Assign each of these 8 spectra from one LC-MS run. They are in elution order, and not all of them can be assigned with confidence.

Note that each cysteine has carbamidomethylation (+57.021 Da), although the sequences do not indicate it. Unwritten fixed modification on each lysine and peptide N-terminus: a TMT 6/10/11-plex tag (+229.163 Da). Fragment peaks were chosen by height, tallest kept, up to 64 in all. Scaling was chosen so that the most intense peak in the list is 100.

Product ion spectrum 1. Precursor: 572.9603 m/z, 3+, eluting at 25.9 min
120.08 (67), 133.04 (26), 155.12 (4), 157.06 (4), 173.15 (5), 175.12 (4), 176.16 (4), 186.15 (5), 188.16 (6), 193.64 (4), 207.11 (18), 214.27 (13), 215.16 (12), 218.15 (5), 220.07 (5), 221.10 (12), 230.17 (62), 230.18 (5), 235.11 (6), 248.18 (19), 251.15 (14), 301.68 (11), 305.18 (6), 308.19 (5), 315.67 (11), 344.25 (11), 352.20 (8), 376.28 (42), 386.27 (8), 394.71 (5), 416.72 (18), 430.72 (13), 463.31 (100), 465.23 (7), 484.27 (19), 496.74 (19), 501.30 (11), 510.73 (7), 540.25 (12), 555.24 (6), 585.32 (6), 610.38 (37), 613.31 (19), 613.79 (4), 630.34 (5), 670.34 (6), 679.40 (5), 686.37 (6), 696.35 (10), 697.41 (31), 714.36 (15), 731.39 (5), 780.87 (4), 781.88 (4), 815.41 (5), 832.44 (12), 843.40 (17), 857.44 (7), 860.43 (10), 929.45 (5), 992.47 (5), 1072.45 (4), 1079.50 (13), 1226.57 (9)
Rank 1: unknown

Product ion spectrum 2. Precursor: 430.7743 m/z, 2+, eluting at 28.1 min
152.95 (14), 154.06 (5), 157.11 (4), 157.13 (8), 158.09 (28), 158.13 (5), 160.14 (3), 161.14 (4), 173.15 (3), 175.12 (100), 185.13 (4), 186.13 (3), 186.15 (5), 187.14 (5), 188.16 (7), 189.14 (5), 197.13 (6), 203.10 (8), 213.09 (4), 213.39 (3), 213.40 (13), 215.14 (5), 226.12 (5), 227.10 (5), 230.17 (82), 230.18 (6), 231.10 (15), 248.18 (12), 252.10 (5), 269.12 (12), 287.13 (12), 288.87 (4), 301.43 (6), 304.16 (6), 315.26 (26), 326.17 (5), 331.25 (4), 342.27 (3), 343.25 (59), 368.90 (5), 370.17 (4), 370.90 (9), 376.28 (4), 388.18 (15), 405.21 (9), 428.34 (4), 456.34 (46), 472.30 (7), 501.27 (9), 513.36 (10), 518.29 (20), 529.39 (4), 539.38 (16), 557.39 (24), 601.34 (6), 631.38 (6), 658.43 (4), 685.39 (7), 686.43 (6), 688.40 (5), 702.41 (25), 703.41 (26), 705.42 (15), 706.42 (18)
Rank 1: no reliable match

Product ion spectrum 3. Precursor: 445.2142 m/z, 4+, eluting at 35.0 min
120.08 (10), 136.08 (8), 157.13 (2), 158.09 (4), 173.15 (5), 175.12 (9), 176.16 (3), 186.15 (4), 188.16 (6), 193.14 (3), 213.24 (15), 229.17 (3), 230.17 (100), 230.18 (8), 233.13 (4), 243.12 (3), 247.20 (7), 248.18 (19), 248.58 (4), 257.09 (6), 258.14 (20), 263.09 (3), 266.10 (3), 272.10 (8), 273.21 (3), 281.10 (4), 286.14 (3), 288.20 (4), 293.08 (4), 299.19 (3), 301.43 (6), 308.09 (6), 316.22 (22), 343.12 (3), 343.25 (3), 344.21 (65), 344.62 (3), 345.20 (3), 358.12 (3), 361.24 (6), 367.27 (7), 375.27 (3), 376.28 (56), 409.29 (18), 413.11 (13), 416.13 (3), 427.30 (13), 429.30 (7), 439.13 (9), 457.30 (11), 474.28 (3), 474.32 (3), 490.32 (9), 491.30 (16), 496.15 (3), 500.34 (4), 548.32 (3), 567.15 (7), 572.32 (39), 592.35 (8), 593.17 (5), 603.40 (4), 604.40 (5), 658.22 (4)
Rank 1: unassigned

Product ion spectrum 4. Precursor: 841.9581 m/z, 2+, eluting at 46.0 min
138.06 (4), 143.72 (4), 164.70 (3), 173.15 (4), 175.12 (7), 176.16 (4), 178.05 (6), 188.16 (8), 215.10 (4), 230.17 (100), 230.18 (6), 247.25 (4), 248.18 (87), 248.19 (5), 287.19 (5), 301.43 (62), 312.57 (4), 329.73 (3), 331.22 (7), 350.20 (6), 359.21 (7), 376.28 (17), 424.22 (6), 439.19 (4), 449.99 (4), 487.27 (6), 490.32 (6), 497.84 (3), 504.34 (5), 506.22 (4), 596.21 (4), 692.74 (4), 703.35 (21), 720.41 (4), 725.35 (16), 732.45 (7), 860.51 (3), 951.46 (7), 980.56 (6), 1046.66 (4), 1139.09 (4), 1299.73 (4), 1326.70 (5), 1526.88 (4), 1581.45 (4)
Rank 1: EQTDIFSEQK
Posterior probability: 85%
Other contenders: anything else, probability 15%
Fragment ions:
230.17: tag ion
703.35: b4+
376.28: y1+
359.21: b1+
331.22: a1+
487.27: b2+
980.56: y6+
504.34: y2+
720.41: y4+

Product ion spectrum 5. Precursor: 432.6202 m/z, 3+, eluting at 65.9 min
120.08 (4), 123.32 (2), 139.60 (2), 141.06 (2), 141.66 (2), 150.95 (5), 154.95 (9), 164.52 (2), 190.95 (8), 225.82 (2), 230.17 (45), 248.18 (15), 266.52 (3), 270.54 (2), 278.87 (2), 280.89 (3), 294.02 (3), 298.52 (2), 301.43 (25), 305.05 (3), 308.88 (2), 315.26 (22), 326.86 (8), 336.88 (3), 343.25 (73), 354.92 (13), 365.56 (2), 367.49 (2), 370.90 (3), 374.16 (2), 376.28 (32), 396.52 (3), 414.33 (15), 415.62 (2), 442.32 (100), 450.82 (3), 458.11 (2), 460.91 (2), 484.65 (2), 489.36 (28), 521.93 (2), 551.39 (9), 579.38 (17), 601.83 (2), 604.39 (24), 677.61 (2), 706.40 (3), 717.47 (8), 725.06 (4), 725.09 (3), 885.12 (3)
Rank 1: IVHLDLK
Posterior probability: 70%
Other contenders: LVHLDLK, probability 15%
These differ only by I and L, which have the same mass.
Fragment ions under the best match:
442.32: b2+
343.25: b1+
230.17: tag ion
376.28: y1+
489.36: y2+
604.39: y3+
315.26: a1+
579.38: b3+
414.33: a2+
551.39: a3+
717.47: y4+

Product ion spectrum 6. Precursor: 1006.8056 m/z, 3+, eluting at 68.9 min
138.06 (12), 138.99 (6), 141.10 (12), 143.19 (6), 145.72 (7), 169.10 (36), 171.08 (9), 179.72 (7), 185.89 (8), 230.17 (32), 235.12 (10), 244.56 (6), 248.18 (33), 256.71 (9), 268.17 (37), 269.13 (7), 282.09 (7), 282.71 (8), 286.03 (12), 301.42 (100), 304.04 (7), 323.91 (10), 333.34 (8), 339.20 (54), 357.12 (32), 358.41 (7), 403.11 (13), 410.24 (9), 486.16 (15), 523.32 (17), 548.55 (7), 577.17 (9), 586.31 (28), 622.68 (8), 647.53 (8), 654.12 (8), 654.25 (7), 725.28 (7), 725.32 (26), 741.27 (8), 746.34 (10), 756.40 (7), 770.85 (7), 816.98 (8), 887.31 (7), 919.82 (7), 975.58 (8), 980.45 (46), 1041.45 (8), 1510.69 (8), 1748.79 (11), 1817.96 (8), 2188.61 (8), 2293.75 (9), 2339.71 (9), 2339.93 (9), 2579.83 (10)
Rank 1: no confident match

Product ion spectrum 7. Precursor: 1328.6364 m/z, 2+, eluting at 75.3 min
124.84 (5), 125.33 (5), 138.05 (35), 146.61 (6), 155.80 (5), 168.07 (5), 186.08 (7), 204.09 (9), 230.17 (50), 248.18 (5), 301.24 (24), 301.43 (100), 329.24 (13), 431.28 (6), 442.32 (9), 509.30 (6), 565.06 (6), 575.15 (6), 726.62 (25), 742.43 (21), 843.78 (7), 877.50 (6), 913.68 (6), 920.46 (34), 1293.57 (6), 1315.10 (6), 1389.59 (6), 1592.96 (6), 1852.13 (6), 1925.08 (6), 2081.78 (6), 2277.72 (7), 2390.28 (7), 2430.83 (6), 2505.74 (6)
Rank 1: VLGENYTLEDEEDSQICTVGR
Posterior probability: 90%
Fragment ions:
230.17: tag ion
920.46: y8+
301.24: a1+
742.43: b5+
329.24: b1+
442.32: b2+
1293.57: y11+

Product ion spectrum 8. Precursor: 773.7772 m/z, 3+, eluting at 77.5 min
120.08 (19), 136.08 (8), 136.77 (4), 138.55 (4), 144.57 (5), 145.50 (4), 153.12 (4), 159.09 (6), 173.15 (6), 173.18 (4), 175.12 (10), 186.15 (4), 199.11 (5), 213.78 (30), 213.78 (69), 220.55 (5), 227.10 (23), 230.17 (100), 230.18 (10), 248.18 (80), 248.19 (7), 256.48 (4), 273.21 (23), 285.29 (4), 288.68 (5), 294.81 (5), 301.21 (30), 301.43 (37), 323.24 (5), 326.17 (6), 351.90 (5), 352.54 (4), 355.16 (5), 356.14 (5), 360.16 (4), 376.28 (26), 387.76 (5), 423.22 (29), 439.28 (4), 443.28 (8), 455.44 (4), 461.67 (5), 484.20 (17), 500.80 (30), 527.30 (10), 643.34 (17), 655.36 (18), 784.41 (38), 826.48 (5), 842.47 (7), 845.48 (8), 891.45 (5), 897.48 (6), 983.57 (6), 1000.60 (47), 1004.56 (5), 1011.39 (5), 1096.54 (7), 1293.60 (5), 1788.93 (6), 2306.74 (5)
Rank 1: APEQELPPLDPEEIRK
Posterior probability: 90%
Fragment ions:
230.17: tag ion
1000.60: y6+
784.41: b5+
301.21: b1+
500.80: y6++
423.22: int. PPLD
376.28: y1+
273.21: a1+
655.36: b4+
484.20: int. PEQE
527.30: b3+
326.17: int. PLD
983.57: y6-NH3+
897.48: b6+
356.14: int. PEE
355.16: int. PEQ
387.76: y4++
323.24: y3++

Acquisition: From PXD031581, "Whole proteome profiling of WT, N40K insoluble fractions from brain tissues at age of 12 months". Source species: Mus musculus. Conditions of this sample: run type: fraction series; material: hippocampus; time: 12 months of age; extract: RIPA-insoluble fraction (8 M urea, 2% SDS); tmt mix: wild type and N40K transgenic; fraction: 29. Protein digestion was performed with trypsin. Instrument and fragmentation method: Q Exactive HF, HCD.